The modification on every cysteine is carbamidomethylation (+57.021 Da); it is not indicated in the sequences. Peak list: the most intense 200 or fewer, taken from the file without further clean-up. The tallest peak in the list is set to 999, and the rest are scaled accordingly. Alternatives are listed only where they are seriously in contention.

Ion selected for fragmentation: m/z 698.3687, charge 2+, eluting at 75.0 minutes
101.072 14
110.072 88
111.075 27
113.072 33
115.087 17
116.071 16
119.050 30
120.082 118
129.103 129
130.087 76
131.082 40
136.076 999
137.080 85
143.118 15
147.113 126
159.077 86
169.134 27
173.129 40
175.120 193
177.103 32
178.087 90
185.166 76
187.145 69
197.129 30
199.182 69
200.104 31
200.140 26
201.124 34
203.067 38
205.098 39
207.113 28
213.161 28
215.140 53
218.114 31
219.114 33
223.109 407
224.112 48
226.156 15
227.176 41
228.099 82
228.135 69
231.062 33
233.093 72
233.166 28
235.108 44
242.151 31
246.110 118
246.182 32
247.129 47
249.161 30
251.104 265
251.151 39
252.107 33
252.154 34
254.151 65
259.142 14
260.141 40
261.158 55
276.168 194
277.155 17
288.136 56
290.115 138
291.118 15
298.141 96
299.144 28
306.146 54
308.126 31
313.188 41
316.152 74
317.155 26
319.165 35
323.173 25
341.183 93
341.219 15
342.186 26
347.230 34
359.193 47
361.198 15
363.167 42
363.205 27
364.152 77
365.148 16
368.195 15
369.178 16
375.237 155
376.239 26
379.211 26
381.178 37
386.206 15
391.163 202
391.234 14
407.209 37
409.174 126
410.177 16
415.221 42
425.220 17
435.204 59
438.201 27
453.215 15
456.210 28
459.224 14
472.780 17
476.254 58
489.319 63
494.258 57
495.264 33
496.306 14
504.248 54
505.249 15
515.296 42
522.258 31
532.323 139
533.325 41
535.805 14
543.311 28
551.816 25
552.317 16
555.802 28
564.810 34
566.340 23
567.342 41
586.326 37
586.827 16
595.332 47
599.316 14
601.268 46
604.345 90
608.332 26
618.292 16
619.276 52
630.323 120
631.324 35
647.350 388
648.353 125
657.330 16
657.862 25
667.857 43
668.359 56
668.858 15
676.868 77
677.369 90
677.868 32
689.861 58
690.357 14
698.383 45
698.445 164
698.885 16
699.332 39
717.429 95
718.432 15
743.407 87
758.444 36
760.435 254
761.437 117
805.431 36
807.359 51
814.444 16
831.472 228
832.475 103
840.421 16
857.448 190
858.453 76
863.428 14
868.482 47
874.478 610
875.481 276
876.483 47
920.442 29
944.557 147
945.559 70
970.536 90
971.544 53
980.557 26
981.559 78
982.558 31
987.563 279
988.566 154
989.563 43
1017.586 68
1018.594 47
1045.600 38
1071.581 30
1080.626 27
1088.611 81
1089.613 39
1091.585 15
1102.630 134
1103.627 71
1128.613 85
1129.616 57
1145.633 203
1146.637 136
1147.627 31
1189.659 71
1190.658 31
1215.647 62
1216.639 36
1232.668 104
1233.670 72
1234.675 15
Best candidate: YSGTLNLDR(cit)VTR
Probability: 0.99
Modifications: citrullination on R9
Elemental formula: C59H98N18O21
Calculated monoisotopic mass: 1394.7154 Da
Backbone bonds with an ion: 11 of 11
From protein: Fatty acid synthase (FASN, P49327)
Measured neutral mass: 1394.723 Da
Assignments: 131.08 [internal GT-28] | 136.08 [imm Y] | 137.08 [imm Y iso1] | 159.08 [internal GT] | 173.13 [internal VT-28] | 175.12 [y1] | 187.15 [internal TL-28] | 197.13 [internal TL-18] | 200.14 [internal LN-28] | 201.12 [internal VT] | 215.14 [internal TL] | 223.11 [a2] | 224.11 [a2 iso1] | 228.10 [internal SGT-18] | 228.14 [internal LN] | 233.09 [b2-18] | 246.11 [internal SGT] | 251.10 [b2] | 252.11 [b2 iso1] | 259.14 [y2-17] | 276.17 [y2] | 290.12 [b3-18] | 291.12 [b3-18 iso1] | 308.13 [b3] | 341.22 [internal LNL] | 359.19 [internal SGTL] | 375.24 [y3] | 376.24 [y3 iso1] | 381.18 [a4] | 386.21 [internal LDR(cit)] | 391.16 [b4-18] | 409.17 [b4] | 410.18 [b4 iso1] | 504.25 [b5-18] | 505.25 [b5-18 iso1] | 515.30 [y4-17] | 522.26 [b5] | 532.32 [y4] | 533.33 [y4 iso1] | 535.81 [y9-18^2] | 564.81 [y10-17^2] | 618.29 [b6-18] | 619.28 [b6-17] | 630.32 [y5-17] | 631.32 [y5-17 iso1] | 647.35 [y5] | 648.35 [y5 iso1] | 689.86 [parent-17^2] | 690.36 [parent-17^2 iso1] | 743.41 [y6-17] | 760.44 [y6] | 761.44 [y6 iso1] | 857.45 [y7-17] | 858.45 [y7-17 iso1] | 874.48 [y7] | 875.48 [y7 iso1] | 876.48 [y7 iso2] | 970.54 [y8-17] | 971.54 [y8-17 iso1] | 987.56 [y8] | 988.57 [y8 iso1] | 989.56 [y8 iso2] | 1071.58 [y9-17] | 1088.61 [y9] | 1089.61 [y9 iso1] | 1128.61 [y10-17] | 1129.62 [y10-17 iso1] | 1145.63 [y10] | 1146.64 [y10 iso1] | 1215.65 [y11-17] | 1232.67 [y11] | 1233.67 [y11 iso1] | 1234.68 [y11 iso2]

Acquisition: The sample was prepared from Homo sapiens. The sample: material: saliva; clinical group: healthy. Digestion protease: trypsin. Fragment ions were generated by HCD.